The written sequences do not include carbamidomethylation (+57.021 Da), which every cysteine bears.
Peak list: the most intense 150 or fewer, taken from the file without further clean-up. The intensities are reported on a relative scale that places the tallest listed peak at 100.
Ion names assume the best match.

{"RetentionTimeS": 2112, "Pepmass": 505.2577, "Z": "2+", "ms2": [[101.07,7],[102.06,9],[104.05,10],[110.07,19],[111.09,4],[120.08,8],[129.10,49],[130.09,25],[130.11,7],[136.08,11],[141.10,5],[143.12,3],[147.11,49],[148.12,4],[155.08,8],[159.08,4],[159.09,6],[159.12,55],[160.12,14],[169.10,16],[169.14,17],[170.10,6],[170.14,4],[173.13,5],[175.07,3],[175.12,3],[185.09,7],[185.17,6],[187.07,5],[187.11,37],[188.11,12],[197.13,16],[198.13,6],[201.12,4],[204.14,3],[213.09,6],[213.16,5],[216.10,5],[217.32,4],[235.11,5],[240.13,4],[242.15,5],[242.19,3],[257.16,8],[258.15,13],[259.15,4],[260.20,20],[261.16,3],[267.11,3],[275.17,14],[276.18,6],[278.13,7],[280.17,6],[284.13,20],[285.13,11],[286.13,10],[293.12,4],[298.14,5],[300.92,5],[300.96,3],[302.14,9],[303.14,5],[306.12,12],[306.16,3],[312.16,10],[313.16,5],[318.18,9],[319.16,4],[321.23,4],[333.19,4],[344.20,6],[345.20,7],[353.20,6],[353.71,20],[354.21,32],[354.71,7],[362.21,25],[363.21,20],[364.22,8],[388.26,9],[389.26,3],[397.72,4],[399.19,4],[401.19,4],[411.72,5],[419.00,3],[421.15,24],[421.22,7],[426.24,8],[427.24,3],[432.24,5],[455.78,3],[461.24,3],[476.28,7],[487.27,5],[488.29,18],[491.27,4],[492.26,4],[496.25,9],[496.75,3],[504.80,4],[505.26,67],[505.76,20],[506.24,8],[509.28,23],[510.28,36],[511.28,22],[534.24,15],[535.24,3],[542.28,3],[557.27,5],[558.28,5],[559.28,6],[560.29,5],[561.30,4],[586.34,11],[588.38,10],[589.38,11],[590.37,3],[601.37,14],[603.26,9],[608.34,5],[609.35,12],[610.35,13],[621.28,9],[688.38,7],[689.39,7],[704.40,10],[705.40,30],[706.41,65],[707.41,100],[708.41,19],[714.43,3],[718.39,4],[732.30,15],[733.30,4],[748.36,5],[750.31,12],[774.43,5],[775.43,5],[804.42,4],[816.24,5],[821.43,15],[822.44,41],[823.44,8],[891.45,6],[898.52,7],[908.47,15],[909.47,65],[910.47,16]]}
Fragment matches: y1 +K at 147.11, y2 +L at 260.20, y4 +SE at 476.28, y6 +DL at 704.40, y7 2+ +H at 421.22, b3 +(-17.03)-QGH at 306.12, b4 +D at 421.15, b5 +L at 534.24, b7 +SE at 750.31, y1-H2O at 129.10, y1-NH3 at 130.09, y2-H2O at 242.19, b6-H2O at 603.26, b6-H2O 2+ at 302.14, b7-H2O at 732.30, a3 at 278.13, precursor-H2O 2+ at 496.25, precursor 2+ at 505.26, immonium Q at 101.07, immonium E at 102.06, immonium H at 110.07, y1-H2O 13C at 130.11, y1 13C at 148.12, precursor-H2O 2+ 13C at 496.75, precursor 2+ 13C at 505.76, b5 13C at 535.24, b7-H2O 13C at 733.30
Candidates:
* (-17.03)-QGHDLSELK | confident
Modifications: cyclisation to pyroglutamate on the N-terminus | Theoretical neutral mass: 1008.4876 Da | Precursor error: +13.1 ppm | Intensity explained: 24% | Cleavages seen: 6 of 8 | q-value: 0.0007 | Observed mass: 1008.501 Da | Stretches of unproven order: Q1-G2, S6-E7
Probable co-eluting peptide: EHNCDCVIGLGGGK (3+, m/z 505.90): y2 at 204.14, y3 at 261.16, b2 at 267.11, y4 at 318.18, y6 at 488.29, y7 at 601.37

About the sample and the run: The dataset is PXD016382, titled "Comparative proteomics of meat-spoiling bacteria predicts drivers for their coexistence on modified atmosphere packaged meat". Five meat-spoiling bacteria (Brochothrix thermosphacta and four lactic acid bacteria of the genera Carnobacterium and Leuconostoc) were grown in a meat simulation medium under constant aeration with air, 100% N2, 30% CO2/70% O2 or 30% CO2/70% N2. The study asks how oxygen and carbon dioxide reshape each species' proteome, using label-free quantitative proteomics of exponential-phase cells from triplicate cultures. Recorded for this sample: material: bacterial cells; medium: meat simulation medium; time: exponential growth phase. Protein cleavage by trypsin. Peptides were fragmented with HCD and the spectra were recorded on Q Exactive HF-X.